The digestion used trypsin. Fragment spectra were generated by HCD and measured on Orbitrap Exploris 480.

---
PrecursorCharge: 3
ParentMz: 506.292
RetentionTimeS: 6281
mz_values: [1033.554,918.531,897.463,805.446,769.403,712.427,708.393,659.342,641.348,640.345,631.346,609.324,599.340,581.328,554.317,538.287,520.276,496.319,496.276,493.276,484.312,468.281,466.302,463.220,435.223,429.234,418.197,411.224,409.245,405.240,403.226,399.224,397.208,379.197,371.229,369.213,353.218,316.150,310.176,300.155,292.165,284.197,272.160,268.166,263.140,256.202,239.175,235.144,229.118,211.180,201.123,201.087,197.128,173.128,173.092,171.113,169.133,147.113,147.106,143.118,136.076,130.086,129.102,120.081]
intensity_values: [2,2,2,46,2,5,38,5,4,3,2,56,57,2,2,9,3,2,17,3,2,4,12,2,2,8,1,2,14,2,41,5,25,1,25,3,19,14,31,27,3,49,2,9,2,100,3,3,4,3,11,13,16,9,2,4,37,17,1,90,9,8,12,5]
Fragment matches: 147.113 is y1 +K; 310.176 is y2 +Y; 409.245 is y3 +V; 538.287 is y4 +E; 609.324 is y5 +A; 708.393 is y6 +V; 805.446 is y7 +P; 403.226 is y7^2; 918.531 is y8 +L; 1033.554 is y9 +D; 171.113 is b1 +[Carbamidomethyl]-I; 284.197 is b2 +I; 371.229 is b3 +S; 484.312 is b4 +L; 599.340 is b5 +D; 712.427 is b6 +L; 129.102 is y1-18; 130.086 is y1-17; 292.165 is y2-18; 520.276 is y4-18; 353.218 is b3-18; 466.302 is b4-18; 581.328 is b5-18; 143.118 is a1; 256.202 is a2; 169.133 is internal PV-28; 173.092 is internal AE-28; 173.128 is internal IS-28; 197.128 is internal PV; 201.087 is internal AE; 201.123 is internal IS; 229.118 is internal LD; 235.144 is internal VY-28; 263.140 is internal VY; 268.166 is internal PVA; 300.155 is internal VAE; 316.150 is internal SLD; 397.208 is internal PVAE; 399.224 is internal VAEV; 429.234 is internal ISLD; 463.220 is internal AEVY; 496.276 is internal PVAEV; 659.342 is internal PVAEVY; 136.076 is Y immonium
Proposed sequence: [Carbamidomethyl]-IISLDLPVAEVYK
Confidence: 85%
Modified residues: carbamidomethylation on the N-terminus | Molecular formula: C71H117N15O21 | Cleavages seen: 12 of 12 | Measured neutral mass: 1515.854 Da | Order not shown by the fragments: none